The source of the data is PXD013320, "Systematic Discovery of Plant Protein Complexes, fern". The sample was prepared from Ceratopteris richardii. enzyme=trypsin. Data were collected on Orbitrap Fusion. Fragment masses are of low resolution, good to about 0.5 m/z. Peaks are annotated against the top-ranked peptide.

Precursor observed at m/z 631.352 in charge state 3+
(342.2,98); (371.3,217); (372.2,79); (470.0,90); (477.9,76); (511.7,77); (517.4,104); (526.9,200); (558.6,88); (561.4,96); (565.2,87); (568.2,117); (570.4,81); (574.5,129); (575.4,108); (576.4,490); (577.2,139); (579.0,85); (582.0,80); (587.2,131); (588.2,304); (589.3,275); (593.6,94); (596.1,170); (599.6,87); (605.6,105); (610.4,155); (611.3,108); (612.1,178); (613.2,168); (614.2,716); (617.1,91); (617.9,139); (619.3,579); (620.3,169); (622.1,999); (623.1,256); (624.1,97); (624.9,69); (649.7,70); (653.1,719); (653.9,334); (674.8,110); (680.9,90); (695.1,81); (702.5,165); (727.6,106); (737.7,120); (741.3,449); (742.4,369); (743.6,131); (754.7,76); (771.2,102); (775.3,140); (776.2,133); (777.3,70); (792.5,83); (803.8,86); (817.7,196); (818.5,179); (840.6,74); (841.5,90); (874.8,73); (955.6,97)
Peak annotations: 342.2: b3; 470.0: b9^2; 477.9: y8^2; 526.9: b10^2; 588.2: b5; 653.1: y12^2; 702.5: y13^2; 741.3: y6; 840.6: y7
Likeliest peptide: NNLFVPGPVNVPEQVLR (prob. 99%)
PTMs: none
Molecular formula: C86H138N24O24
Explained intensity: 19%
Backbone bonds with an ion: 6 of 16
Species: Ceratopteris richardii
Measured neutral mass: 1891.034 Da